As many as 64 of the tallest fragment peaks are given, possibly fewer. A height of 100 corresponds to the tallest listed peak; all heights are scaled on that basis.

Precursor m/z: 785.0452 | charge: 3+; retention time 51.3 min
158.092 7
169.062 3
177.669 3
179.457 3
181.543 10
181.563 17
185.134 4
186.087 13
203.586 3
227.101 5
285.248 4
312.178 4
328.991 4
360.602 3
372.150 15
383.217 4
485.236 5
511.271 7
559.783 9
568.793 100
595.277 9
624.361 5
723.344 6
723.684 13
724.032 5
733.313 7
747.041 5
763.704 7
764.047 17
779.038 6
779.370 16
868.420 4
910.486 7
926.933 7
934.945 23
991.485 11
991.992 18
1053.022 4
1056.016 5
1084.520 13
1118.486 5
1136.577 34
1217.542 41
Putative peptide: NAGEIGEM(ox)KDGVPEGTQLQAHR (firm)
Explained intensity: 72%
Peaks accounted for:
m/z 158.092: a2
m/z 169.062: b2-NH3
m/z 186.087: b2
m/z 227.101: int PE
m/z 312.178: y2
m/z 372.150: b4
m/z 383.217: y3
m/z 485.236: b5
m/z 511.271: y4
m/z 559.783: y10-H2O²⁺
m/z 568.793: y10²⁺
m/z 624.361: y5
m/z 779.038: prec-H2O³⁺
m/z 779.370: prec-NH3³⁺
m/z 910.486: y8
m/z 934.945: y17²⁺
m/z 991.485: y18²⁺
m/z 991.992: y18²⁺ iso1
m/z 1056.016: y19²⁺
m/z 1084.520: y20²⁺
m/z 1118.486: b11
m/z 1136.577: y10
m/z 1217.542: b12

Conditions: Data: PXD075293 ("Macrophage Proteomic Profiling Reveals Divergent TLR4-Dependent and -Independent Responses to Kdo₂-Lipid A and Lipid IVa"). The material is from Mus musculus. Sample details: strain: immortalized bone-marrow-derived macrophages (iBMDM); material: cells; genotype: AOAH knockout; treatment: Pam3CSK4 priming then transfected Kdo2-lipid A (double stimulation); time: 6 h priming then 24 h transfection. The proteins had been digested by trypsin. Mass spectrometer LTQ Orbitrap Elite, fragmentation HCD.